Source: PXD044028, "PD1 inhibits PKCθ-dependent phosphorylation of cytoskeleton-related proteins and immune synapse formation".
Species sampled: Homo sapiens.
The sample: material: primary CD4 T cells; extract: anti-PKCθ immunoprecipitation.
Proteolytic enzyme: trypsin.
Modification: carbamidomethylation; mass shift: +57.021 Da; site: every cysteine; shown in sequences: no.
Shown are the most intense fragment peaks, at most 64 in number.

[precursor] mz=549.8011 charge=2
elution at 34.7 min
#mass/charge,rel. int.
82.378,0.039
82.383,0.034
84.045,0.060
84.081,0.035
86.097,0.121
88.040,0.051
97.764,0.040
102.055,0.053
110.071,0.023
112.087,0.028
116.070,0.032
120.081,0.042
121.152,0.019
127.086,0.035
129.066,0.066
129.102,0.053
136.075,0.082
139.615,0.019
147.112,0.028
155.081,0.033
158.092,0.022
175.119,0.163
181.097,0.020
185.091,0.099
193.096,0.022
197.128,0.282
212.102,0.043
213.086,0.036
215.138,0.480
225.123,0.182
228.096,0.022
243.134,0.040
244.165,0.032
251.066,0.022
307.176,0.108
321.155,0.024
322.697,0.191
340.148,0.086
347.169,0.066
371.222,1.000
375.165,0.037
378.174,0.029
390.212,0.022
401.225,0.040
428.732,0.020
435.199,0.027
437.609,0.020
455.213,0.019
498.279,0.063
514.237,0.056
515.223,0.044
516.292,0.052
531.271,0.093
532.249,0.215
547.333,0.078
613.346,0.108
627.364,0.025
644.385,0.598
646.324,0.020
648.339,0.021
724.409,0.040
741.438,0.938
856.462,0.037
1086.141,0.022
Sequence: EIDPPFRPK - near certain
Mods: none
Formula: C51H79N13O14
Calculated monoisotopic mass: 1097.5869 Da
Matched intensity: 69%
Cleavages seen: 6 of 8
Source protein: Protein kinase C theta type (PRKCQ, Q04759)
Organism: Homo sapiens
Observed mass: 1097.588 Da
Order not fixed by the main ion series: E1-I2, F6-R7
What each peak is: 371.222 y6++, 741.438 y6, 644.385 y5, 215.138 a2, 322.697 y5++, 225.123 b2-H2O, 86.097 imm L/I, 185.091 internal DP-CO, 340.148 b3-H2O, 547.333 y4, 498.279 internal PPFR, 84.045 imm E-H2O, 129.102 y1-H2O, 102.055 a1, 88.040 imm D, 120.081 imm F, 401.225 internal PFR, 243.134 b2, 724.409 y6-NH3, 856.462 y7, 213.086 internal DP, 84.081 imm K-NH3, 244.165 y2, 112.087 imm R-NH3, 147.112 y1, 627.364 y5-NH3, 428.732 y7++, 455.213 b4